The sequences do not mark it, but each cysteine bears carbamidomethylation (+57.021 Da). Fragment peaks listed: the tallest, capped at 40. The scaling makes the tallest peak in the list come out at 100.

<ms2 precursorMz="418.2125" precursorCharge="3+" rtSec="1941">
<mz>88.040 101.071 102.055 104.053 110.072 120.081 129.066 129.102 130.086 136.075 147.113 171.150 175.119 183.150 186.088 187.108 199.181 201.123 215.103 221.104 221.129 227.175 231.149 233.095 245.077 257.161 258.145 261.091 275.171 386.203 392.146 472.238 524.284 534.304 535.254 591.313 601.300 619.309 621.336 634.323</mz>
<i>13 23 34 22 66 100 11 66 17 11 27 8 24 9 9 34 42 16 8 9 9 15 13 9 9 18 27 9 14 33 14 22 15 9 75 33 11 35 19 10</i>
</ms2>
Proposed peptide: KVDEFVMEQK - 0.99
Modifications: none
Elemental formula: C55H89N13O18S
Calculated monoisotopic mass: 1251.6169 Da
From protein: Spectrin alpha chain (A0A5K4F8H0)
Residues: 1114-1123
Organism: Schistosoma mansoni
Annotation:
- imm F, 120.08
- y4, 535.25
- y1-H2O, 129.10
- b5, 619.31
- int. VD-CO, 187.11
- imm E, 102.06
- y3-H2O, 386.20
- a5, 591.31
- y2-NH3, 258.15
- y1, 147.11
- imm Q, 101.07
- b4, 472.24
- imm M, 104.05
- y2-H2O, 257.16
- y1-NH3, 130.09
- y2, 275.17
- int. DEF, 392.15
- imm D, 88.04
- b5-H2O, 601.30
- y5, 634.32
- int. ME, 261.09
- int. DE, 245.08
- int. ME-CO, 233.10
- int. VD, 215.10

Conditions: The origin of the sample is Schistosoma mansoni. Recorded for this sample: material: esophageal fragment; time: adult, 45 days after mouse infection. The peptides result from digestion with trypsin.